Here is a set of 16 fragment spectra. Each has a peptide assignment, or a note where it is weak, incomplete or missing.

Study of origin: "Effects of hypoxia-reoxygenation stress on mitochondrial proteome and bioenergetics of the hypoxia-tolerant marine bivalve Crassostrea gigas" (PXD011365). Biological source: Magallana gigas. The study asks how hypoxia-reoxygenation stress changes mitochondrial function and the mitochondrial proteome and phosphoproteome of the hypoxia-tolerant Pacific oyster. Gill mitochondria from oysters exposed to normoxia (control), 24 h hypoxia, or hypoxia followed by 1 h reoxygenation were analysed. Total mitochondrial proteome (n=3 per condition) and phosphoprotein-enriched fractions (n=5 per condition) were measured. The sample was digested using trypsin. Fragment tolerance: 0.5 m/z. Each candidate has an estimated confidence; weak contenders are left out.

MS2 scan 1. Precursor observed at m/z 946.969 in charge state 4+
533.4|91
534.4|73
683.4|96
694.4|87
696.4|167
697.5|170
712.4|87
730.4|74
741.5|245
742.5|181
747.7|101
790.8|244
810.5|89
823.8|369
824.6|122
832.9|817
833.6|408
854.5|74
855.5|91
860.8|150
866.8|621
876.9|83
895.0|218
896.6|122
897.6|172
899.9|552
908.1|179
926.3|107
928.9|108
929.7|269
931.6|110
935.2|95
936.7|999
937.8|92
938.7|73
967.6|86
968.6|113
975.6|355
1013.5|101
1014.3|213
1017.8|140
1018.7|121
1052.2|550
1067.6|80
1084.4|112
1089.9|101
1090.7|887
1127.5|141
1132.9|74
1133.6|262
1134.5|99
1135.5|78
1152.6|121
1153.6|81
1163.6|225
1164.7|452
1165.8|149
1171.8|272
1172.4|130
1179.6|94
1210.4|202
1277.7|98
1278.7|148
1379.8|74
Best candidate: no confident match

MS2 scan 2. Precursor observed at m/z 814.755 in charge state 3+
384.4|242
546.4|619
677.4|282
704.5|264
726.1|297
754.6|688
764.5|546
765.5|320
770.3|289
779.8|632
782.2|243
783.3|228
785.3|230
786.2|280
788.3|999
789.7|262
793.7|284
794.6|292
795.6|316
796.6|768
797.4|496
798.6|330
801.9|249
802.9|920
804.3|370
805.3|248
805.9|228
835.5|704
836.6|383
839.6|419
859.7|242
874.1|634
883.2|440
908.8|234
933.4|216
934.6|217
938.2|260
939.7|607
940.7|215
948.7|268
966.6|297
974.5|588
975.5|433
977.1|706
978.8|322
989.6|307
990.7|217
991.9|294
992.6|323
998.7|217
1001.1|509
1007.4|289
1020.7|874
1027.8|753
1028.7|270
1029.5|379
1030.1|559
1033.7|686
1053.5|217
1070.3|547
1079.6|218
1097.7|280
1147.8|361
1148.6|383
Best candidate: no peptide assigned

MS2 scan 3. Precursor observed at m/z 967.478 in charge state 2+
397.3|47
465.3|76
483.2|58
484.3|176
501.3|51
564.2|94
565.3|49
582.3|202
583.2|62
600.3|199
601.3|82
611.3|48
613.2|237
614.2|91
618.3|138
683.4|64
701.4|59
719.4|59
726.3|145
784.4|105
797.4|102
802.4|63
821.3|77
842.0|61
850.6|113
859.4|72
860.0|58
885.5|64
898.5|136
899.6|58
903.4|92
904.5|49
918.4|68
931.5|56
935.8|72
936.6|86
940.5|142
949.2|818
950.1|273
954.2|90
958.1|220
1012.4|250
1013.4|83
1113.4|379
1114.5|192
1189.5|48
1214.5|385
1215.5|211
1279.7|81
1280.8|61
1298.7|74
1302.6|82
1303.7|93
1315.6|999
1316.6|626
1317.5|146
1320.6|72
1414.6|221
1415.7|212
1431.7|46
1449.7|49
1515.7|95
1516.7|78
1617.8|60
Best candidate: no peptide assigned

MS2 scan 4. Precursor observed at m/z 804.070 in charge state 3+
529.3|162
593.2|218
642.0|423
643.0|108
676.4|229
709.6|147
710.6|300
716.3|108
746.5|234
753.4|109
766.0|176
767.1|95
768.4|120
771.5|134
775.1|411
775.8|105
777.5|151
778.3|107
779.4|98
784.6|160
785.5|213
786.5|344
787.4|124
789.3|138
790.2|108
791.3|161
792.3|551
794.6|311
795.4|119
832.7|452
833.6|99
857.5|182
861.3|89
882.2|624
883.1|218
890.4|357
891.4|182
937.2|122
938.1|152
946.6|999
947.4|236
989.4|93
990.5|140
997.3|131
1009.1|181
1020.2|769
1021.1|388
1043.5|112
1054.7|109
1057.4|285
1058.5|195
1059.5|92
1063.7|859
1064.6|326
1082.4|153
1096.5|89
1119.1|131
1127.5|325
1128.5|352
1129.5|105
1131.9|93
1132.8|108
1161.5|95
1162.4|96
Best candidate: no confident match

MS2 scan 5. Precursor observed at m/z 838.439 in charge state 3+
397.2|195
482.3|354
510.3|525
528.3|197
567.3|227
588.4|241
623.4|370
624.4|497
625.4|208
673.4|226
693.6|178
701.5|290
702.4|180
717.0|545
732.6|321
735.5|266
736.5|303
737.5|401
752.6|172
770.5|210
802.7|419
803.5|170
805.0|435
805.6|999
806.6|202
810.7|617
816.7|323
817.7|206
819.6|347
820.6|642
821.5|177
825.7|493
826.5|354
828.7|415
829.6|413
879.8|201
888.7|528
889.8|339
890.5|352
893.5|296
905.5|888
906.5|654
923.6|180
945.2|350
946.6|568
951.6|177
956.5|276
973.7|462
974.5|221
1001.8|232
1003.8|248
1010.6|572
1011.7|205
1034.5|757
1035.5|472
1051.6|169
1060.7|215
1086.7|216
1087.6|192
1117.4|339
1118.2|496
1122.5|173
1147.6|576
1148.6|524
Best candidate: not identified

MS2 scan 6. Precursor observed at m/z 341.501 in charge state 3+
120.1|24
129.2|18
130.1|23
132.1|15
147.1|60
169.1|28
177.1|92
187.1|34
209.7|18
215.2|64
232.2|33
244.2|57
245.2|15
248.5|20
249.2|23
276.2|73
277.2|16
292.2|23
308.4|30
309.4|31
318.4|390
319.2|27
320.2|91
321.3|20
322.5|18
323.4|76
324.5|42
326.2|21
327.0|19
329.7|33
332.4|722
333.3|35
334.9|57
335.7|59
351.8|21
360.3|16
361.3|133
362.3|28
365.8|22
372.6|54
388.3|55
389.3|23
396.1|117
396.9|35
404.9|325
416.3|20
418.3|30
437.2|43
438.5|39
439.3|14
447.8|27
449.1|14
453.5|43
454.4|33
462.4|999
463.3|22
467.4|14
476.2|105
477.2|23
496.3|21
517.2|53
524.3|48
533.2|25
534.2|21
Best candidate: VDQFDRDK, probability 70%
Ion assignments:
120.1  immonium F
147.1  y1
215.2  b2
396.1  y6-H2O^2 or y6-NH3^2
404.9  y6^2
418.3  y3
462.4  y7^2
533.2  y4

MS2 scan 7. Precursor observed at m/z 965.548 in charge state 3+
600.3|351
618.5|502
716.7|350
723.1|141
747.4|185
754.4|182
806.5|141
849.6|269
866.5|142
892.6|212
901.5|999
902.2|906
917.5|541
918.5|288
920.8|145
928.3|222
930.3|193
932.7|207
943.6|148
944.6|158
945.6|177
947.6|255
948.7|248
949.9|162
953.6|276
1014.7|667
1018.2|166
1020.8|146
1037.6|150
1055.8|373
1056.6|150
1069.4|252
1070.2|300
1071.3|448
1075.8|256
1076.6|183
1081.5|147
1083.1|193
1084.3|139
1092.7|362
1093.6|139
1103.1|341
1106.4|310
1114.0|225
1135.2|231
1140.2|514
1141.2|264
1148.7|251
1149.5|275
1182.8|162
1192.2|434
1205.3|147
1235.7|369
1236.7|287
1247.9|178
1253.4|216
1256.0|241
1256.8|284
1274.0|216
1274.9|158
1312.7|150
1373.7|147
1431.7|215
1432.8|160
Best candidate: no confident match

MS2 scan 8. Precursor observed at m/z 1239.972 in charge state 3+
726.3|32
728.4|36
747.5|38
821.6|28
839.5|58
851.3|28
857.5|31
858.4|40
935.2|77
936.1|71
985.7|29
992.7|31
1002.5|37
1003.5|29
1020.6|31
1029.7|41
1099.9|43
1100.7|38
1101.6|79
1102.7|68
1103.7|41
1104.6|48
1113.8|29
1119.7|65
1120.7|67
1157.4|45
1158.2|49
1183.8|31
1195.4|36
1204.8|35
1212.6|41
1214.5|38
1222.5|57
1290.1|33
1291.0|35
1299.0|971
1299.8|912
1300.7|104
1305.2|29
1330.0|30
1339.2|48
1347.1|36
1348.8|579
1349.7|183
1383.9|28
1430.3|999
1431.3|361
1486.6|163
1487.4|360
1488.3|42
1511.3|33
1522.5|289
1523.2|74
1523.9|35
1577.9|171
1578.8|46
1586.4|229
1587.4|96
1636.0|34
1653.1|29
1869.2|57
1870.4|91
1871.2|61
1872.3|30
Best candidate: not identified

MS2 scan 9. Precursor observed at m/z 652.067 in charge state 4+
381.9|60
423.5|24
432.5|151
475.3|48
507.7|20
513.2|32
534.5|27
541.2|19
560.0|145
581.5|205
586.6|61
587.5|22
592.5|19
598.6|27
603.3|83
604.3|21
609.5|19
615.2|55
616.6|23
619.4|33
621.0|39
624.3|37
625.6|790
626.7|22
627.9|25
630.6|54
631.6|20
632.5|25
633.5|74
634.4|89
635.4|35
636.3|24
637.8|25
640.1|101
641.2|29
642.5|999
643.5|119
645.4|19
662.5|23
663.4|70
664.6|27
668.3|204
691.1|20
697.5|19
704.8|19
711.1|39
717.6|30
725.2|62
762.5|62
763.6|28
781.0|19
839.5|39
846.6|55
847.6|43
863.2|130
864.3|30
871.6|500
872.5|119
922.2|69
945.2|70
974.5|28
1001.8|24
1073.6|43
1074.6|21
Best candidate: not identified

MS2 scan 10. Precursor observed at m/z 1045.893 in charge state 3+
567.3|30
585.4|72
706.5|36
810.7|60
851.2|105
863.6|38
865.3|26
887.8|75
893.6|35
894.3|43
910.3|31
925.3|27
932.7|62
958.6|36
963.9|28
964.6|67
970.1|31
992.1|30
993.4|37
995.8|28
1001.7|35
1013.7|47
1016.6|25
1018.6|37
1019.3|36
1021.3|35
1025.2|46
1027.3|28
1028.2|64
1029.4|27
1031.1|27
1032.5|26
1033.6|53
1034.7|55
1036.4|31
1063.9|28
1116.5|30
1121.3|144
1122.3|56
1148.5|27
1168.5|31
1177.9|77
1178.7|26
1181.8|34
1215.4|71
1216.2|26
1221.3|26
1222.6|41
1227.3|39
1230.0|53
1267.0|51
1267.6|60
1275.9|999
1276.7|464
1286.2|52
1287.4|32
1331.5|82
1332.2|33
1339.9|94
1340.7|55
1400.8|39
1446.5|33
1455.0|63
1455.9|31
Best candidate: no reliable match

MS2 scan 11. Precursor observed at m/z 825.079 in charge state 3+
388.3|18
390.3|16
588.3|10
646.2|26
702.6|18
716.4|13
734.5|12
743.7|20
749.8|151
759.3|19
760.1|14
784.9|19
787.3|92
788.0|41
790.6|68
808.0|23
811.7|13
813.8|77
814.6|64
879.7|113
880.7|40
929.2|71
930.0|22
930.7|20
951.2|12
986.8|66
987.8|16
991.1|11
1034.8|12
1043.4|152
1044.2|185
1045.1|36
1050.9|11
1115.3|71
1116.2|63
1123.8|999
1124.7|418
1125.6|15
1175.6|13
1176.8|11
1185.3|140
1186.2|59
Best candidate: no confident match

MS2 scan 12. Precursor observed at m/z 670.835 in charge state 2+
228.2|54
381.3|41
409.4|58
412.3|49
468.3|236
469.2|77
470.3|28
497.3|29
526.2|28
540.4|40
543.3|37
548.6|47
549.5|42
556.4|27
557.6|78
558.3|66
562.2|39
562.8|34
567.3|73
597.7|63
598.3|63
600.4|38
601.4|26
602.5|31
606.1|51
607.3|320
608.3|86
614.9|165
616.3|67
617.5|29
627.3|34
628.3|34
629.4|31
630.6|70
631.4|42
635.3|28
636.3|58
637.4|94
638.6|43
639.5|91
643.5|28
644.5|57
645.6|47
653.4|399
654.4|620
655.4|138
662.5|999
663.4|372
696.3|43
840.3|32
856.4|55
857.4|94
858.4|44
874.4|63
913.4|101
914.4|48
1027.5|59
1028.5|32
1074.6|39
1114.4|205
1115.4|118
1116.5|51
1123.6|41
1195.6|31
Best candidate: HKFSMLESFSK, probability 30%
Ion assignments:
381.3  y3
468.3  y4
469.2  y4 M+1
856.4  b7-NH3

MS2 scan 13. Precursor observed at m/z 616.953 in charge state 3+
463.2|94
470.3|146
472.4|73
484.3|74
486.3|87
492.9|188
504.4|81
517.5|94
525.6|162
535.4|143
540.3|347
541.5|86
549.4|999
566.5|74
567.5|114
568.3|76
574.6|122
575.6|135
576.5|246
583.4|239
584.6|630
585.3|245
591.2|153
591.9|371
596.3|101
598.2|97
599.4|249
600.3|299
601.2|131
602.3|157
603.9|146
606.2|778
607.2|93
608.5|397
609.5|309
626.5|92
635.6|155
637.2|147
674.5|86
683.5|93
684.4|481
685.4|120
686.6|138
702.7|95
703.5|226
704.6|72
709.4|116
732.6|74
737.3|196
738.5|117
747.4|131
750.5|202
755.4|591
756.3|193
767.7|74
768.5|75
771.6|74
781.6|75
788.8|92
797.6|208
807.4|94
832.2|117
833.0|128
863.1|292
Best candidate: unknown

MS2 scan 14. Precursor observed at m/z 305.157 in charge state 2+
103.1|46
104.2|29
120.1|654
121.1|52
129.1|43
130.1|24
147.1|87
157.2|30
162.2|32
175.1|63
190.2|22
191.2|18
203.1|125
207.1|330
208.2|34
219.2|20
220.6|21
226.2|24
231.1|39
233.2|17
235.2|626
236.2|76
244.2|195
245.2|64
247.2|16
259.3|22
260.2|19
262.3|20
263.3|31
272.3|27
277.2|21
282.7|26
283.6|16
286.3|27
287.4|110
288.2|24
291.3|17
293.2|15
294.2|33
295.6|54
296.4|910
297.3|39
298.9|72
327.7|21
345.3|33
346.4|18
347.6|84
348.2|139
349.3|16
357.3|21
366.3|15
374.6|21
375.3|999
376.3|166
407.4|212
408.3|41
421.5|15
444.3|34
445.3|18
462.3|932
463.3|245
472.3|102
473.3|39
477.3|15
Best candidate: no peptide assigned

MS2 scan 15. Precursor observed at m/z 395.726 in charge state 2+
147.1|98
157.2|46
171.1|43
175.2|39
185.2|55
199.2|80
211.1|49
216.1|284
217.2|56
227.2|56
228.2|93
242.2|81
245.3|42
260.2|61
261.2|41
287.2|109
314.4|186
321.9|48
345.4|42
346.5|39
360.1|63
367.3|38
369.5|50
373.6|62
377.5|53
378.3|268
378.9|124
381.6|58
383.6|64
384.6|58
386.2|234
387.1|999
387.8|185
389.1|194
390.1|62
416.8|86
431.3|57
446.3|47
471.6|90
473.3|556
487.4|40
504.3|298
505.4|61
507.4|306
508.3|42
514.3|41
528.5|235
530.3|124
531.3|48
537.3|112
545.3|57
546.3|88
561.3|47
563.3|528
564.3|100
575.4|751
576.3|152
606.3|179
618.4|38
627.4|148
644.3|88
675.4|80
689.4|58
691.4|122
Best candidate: TNAPFLK, probability 85%
Ion assignments:
147.1  y1
199.2  b2-NH3
216.1  b2
242.2  y2-H2O
260.2  y2
287.2  b3
387.1  prec-H2O^2
487.4  y4-NH3
504.3  y4
505.4  y4 M+1
514.3  b5-NH3
531.3  b5
575.4  y5
576.3  y5 M+1
627.4  b6-NH3
644.3  b6
689.4  y6

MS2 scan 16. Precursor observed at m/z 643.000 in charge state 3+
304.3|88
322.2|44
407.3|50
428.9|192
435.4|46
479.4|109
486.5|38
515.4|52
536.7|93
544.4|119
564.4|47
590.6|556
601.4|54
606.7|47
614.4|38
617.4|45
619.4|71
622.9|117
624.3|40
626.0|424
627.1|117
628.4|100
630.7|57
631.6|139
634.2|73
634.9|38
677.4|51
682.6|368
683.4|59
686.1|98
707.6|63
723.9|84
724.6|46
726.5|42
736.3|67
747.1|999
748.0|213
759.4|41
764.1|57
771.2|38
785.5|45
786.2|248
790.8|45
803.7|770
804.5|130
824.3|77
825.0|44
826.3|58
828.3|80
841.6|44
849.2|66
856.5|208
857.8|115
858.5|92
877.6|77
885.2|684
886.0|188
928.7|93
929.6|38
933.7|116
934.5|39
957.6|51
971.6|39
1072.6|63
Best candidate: ASYLELYNEEIRDLAK, probability 90%
Ion assignments:
304.3  b3-H2O
322.2  b3
435.4  b4
544.4  y9^2
564.4  b5
590.6  y14^3
626.0  y10^2
677.4  b6
682.6  y11^2
747.1  y12^2
803.7  y13^2
885.2  y14^2
928.7  y15^2